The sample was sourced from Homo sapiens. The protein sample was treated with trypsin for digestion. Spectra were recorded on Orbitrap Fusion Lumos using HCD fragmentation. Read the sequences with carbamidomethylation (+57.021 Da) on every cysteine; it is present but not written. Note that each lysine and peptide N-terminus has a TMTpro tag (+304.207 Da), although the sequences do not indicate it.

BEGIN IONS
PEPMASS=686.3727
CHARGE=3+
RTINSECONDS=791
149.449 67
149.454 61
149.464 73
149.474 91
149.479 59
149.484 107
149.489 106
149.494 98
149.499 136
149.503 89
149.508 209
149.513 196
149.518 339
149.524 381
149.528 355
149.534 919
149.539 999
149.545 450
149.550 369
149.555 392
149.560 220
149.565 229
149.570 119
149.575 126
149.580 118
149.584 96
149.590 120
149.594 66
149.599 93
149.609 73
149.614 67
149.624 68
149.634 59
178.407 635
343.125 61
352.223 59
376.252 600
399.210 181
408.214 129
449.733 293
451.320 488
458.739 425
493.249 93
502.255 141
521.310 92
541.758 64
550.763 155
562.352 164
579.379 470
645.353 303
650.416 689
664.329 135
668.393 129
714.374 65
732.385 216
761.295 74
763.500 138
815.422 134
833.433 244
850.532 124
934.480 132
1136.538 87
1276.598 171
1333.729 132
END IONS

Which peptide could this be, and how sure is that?
APGDSTTSDASLAQK
Confidence in the match: 99%

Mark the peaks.
376.252 is b1+, 451.320 is y1+, 562.352 is y2-NH3+, 579.379 is y2+, 645.353 is b4+, 650.416 is y3+, 714.374 is b5-H2O+, 732.385 is b5+, 763.500 is y4+, 815.422 is b6-H2O+, 833.433 is b6+, 850.532 is y5+, 934.480 is b7+, 1136.538 is b9+, 1276.598 is b11-H2O+

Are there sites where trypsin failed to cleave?
No, none.